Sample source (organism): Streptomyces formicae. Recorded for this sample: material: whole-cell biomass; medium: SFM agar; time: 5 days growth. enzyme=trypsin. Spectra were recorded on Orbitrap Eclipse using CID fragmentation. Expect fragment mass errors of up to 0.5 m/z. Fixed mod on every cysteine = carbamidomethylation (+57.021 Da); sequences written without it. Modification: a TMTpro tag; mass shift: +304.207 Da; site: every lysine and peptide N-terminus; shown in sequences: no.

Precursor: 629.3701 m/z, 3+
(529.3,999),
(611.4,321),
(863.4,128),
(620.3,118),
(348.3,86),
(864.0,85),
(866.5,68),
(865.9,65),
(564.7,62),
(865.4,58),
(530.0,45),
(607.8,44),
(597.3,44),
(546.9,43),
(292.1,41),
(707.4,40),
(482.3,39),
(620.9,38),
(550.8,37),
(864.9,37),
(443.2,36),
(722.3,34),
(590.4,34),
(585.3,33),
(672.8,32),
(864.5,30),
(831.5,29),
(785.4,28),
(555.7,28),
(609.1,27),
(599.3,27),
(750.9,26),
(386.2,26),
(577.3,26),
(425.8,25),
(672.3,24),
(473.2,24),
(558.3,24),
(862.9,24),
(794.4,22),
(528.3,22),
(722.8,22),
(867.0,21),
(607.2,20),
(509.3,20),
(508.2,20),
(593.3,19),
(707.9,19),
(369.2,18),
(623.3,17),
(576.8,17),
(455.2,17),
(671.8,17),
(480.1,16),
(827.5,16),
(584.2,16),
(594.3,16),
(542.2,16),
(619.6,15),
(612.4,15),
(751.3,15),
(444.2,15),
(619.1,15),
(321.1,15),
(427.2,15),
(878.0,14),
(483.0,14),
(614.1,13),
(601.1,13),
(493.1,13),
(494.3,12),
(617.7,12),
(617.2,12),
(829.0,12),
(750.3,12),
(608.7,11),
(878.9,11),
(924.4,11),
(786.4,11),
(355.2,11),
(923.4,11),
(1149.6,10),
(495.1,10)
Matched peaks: 425.8 b2++; 473.2 y5; 546.9 b4++; 590.4 b5++; 794.4 y8
First choice: KLLESYAPGGSR [90%]
Mods: only the fixed ones
Theoretical neutral mass: 1885.0918 Da
Explained intensity: 4%
Bonds covered: 4 of 11
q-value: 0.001
Protein: Alpha-glucosidase/glycosyl hydrolase (KY5_0699, A0A291Q2K4)
Protein's organism: Streptomyces formicae
Neutral mass: 1885.088 Da